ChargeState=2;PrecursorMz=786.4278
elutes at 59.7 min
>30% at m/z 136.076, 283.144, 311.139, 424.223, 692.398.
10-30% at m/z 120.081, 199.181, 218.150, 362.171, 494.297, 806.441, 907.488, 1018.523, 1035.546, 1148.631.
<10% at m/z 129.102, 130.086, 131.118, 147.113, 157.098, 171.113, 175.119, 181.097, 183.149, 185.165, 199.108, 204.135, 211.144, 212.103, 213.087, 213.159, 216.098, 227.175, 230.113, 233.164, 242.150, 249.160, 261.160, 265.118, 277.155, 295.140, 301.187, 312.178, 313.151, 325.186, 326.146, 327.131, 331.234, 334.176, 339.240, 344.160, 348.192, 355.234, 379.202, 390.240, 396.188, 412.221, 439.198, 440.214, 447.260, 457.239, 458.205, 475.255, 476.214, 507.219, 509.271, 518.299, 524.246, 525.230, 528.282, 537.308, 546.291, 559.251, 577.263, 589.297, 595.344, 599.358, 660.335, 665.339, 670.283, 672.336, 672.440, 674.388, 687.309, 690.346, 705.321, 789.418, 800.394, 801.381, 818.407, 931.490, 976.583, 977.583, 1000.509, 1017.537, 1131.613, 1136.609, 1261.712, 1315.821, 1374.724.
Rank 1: FYLLQTNPTYLAK (0.99)
Precursor mass error: +1.0 ppm
Backbone bonds with an ion: 11 of 12
Protein match: Ras GTPase-activating-like protein IQGAP1 (IQGAP1, P46940)
Observed mass: 1570.841 Da
Stretches of unproven order: F1-Y2
Interpreted peaks:
  283.144 a2
  311.139 b2
  692.398 y6
  136.076 Y immonium
  424.223 b3
  907.488 y8
  120.081 F immonium
  1148.631 y10
  1035.546 y9
  806.441 y7
  218.150 y2
  1018.523 y9-NH3
  362.171 PTY internal
  494.297 y4
  199.181 LL-CO internal
  277.155 YL internal
  129.102 y1-H2O
  147.113 y1
  331.234 y3
  249.160 YL-CO internal
  344.160 PTY-H2O internal
  227.175 LL internal
  475.255 PTYL internal
  242.150 LQ internal
  1261.712 y11
  216.098 TN internal
  1017.537 y9-H2O
  509.271 y9-H2O²⁺
  546.291 PTYLA internal
  355.234 LLQ internal
  230.113 QT internal
  212.103 NP internal
  199.108 PT internal
  595.344 y5
  476.214 NPTY internal
  181.097 PT-H2O internal
  130.086 y1-NH3
  390.240 YLL internal
  457.239 LQTN internal
  518.299 YLLQ internal
  537.308 b4
  171.113 PT-CO internal
  265.118 TY internal
  313.151 TNP internal
  348.192 YLA internal
  1131.613 y10-NH3
  674.388 y6-H2O
  295.140 TNP-H2O internal
  789.418 y7-NH3

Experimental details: Species sampled: Homo sapiens. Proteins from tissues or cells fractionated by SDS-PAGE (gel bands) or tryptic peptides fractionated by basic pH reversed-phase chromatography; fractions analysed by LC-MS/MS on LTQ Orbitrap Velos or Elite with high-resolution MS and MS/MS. Sample conditions: clinical group: histologically normal; time: adult; material: CD4+ T cells; extract: basic reversed-phase peptide fractionation; method: basic reversed-phase fractionation, LTQ Orbitrap Elite; fraction: 03. Which fragmentation method? HCD.